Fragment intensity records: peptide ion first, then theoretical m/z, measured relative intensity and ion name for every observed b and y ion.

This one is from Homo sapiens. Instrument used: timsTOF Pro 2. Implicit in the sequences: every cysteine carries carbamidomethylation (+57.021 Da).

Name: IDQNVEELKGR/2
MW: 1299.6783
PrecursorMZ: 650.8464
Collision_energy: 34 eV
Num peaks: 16
229.118 37 b2
232.140 23 y2
357.177 34 b3
360.235 91 y3
471.220 37 b4
473.319 39 y4
570.288 30 b5
602.362 33 y5
699.331 15 b6
731.405 98 y6
828.373 33 b7
830.473 85 y7
941.457 16 b8
944.516 100 y8
1072.575 6 y9
1187.601 31 y10

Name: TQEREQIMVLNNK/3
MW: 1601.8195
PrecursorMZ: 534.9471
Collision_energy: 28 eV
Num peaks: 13
443.225 82 b7++
488.283 74 y4
515.257 88 b4
587.351 75 y5
622.843 55 y10++
644.300 52 b5
687.364 47 y11++
718.392 82 y6
751.393 91 y12++
772.358 100 b6
831.476 27 y7
885.442 46 b7
1016.483 53 b8

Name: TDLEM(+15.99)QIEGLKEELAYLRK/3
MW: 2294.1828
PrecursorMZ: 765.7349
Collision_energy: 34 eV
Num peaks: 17
446.766 67 y7++
459.209 77 b4
579.361 49 y4
650.398 82 y5
660.388 91 y11++
702.340 66 b12++
724.909 53 y12++
734.303 42 b6
763.482 28 y6
781.451 62 y13++
845.480 100 y14++
892.525 37 y7
918.998 83 y15++
976.429 43 b8
983.519 57 y16++
1021.568 35 y8
1040.061 69 y17++

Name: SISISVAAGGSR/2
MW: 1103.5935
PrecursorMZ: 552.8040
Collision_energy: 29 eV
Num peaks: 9
288.155 16 b3
376.194 100 y4
447.231 35 y5
518.268 55 y6
617.337 60 y7
658.377 13 b7
704.369 89 y8
817.453 71 y9
904.485 73 y10

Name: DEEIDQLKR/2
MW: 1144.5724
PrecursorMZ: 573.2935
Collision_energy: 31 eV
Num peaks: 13
245.077 13 b2
303.214 16 y2
374.119 15 b3
416.298 6 y3
487.203 13 b4
544.357 21 y4
602.230 12 b5
659.383 100 y5
730.289 15 b6
772.468 70 y6
843.373 13 b7
901.510 37 y7
1030.553 5 y8

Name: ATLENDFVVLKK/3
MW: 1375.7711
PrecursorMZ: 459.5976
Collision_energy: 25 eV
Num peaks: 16
388.292 38 y3
415.219 20 b4
481.787 6 y8++
487.360 62 y4
546.308 49 y9++
586.429 100 y5
602.850 69 y10++
644.289 56 b6
733.497 30 y6
791.357 19 b7
848.524 24 y7
890.425 37 b8
962.567 21 y8
989.494 26 b9
1091.609 31 y9
1102.578 6 b10

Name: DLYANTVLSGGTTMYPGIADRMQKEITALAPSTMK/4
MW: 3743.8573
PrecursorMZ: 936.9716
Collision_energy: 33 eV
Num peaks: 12
392.182 90 b3
463.219 100 b4
563.286 44 y5
577.262 77 b5
678.309 75 b6
747.407 100 y7
777.378 62 b7
890.462 89 b8
919.492 82 y9
977.494 75 b9
1079.572 75 y20++
1161.103 72 y21++

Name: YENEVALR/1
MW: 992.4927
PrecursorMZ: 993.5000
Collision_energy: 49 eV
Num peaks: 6
458.309 30 y4
536.199 100 b4
587.351 83 y5
635.267 65 b5
701.394 80 y6
830.437 71 y7